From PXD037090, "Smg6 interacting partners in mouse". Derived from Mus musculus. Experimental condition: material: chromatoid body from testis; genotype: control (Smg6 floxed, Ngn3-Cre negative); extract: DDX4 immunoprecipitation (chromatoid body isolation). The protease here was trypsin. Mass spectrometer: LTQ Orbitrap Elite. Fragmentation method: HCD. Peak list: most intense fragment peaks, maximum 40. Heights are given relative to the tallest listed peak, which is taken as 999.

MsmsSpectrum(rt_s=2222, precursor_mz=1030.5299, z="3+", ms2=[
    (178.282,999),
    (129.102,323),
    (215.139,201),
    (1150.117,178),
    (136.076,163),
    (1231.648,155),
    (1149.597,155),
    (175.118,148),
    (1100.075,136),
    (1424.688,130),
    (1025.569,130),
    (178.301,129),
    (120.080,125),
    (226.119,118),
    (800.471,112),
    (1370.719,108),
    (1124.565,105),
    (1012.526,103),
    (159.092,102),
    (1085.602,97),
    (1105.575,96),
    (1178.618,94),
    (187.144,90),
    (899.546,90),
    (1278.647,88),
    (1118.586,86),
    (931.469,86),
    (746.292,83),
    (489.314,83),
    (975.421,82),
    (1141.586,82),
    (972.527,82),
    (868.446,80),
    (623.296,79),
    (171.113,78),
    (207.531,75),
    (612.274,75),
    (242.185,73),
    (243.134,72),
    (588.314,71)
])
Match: EISGNQYVNEVTNAEKDLWVVIHLYR
Probability correct: 90%
Modifications: none | Precursor mass error: +2.0 ppm | Share of listed intensity explained: 27% | Bond coverage: 8 of 25 | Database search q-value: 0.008 | Species: Mus musculus | Precursor neutral mass: 3088.568 Da | Order taken from the database: E1-I2, S3-Y7, N9-L18, V21-I22, H23-Y25
Peak annotations:
- y1, 175.118
- y4, 588.314
- y6, 800.471
- y7, 899.546
- y8, 1085.602
- y18^2+, 1100.075
- y19^2+, 1149.597
- b2, 243.134
- b6-NH3, 612.274
- a2, 215.139
- Imm-Y, 136.076
- Imm-W, 159.092